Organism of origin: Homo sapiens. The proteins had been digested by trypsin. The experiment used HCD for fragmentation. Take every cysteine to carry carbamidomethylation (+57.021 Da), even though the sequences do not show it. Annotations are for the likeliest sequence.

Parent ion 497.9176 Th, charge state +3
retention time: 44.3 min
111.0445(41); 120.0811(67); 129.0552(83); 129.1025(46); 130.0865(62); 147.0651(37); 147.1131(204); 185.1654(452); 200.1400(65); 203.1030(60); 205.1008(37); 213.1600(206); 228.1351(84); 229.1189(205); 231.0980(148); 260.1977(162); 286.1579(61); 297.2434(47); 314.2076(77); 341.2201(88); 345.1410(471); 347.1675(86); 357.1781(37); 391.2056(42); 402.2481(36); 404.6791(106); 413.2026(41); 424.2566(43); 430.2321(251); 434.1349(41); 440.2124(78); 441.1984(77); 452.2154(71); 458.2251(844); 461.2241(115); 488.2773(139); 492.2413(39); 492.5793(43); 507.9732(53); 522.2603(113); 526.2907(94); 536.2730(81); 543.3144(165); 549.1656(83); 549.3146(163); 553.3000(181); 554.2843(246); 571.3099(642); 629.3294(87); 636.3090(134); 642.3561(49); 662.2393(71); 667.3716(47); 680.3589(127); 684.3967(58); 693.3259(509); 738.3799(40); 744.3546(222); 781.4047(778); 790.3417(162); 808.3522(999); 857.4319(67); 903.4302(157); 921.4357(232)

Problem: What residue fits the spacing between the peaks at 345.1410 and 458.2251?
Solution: It works out to 113.0841, which fits leucine or isoleucine (L/I) (residue mass 113.0841).

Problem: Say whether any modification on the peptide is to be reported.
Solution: Yes (oxidation on M10).

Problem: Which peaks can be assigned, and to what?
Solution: {"129.1025": "y1-H2O", "130.0865": "y1-NH3", "147.1131": "y1", "200.1400": "internal NL-CO", "203.1030": "a2", "228.1351": "internal NL", "229.1189": "internal LD", "231.0980": "b2", "260.1977": "y2", "341.2201": "internal NLL", "345.1410": "b3", "347.1675": "y6(2+)", "357.1781": "internal ENL", "404.6791": "y7(2+)", "430.2321": "a4", "434.1349": "internal DGNM[Oxidation]", "440.2124": "b4-H2O", "441.1984": "b4-NH3", "452.2154": "y8-H2O(2+)", "458.2251": "b4", "461.2241": "y8(2+)", "492.2413": "parent-NH3(3+)", "492.5793": "parent-NH3(3+) isotope", "522.2603": "y4", "543.3144": "a5", "553.3000": "b5-H2O", "554.2843": "b5-NH3", "571.3099": "b5", "629.3294": "y6-CH4SO", "636.3090": "y5", "667.3716": "b6-NH3", "684.3967": "b6", "693.3259": "y6", "744.3546": "y7-CH4SO", "781.4047": "b7-H2O", "790.3417": "y7-H2O", "808.3522": "y7", "903.4302": "y8-H2O", "921.4357": "y8"}

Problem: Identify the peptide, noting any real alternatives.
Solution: {"TENLLLDGNM[Oxidation]DIK": "secure"}

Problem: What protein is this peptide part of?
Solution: Serine/threonine-protein kinase SIK1 (SIK1, P57059), residues 152 to 164.

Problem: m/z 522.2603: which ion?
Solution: The ion y4 gives the peak at m/z 522.2603; it corresponds to the last 4 residues (MDIK), charge 1+.

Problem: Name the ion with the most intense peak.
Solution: m/z 808.3522 is identified as y7, representing the last 7 residues (DGNMDIK), charge 1+.

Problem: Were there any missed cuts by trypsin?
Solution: Zero missed sites.